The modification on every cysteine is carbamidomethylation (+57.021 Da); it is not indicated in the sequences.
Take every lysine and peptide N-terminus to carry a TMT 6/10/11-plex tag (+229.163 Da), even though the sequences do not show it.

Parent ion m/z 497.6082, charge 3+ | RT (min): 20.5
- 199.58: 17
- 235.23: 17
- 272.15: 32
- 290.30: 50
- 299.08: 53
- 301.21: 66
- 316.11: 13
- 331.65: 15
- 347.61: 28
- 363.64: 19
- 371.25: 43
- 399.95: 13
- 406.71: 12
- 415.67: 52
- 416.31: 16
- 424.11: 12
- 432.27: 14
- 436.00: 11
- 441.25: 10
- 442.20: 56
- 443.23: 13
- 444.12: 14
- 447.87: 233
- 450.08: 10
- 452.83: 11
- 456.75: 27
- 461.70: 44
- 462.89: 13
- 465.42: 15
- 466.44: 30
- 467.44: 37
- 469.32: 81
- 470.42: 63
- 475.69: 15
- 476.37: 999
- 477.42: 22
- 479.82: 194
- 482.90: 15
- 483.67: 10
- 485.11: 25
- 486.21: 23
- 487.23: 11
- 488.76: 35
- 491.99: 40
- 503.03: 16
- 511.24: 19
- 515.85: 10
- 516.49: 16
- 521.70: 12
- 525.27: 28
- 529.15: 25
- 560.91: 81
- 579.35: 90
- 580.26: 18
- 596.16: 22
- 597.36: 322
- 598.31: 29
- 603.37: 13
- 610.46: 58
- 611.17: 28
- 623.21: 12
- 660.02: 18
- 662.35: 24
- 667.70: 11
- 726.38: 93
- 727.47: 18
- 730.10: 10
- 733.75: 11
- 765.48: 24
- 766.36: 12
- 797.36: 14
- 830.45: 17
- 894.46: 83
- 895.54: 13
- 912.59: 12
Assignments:
272.15,y2
371.25,y3
442.20,y4
579.35,y5
726.38,y6
894.46,y8
301.21,b1
469.32,b3
597.36,b4
765.48,b6
456.75,b7++
525.27,b8++
560.91,b9++
610.46,b10++
447.87,y8++ or b7-H2O++
443.23,y4 isotope
580.26,y5 isotope
598.31,b4 isotope
727.47,y6 isotope
766.36,b6 isotope
895.54,y8 isotope
Best candidate: APAQPAM[Oxidation]HAVPR
Posterior probability: 99%
PTMs: oxidation on M7 | Chemical formula: C62[13C]4H108N19[15N]O17S | Error: +0.1 ppm | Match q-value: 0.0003 | Protein: F-box/LRR-repeat protein 18 (FBXL18, Q96ME1) | Location: 435-446 | Species: Homo sapiens | Neutral mass: 1489.803 Da

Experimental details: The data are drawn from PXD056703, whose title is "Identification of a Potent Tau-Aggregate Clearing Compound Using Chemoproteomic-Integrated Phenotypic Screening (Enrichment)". Organism: Homo sapiens. Conditions of this sample: strain: SH-SY5Y; material: cell lysate; extract: streptavidin enrichment of probe-labelled proteins. Digestion enzyme: trypsin. Fragmentation: CID; instrument: Orbitrap Fusion Lumos. Fragment m/z values are accurate only to about 0.5.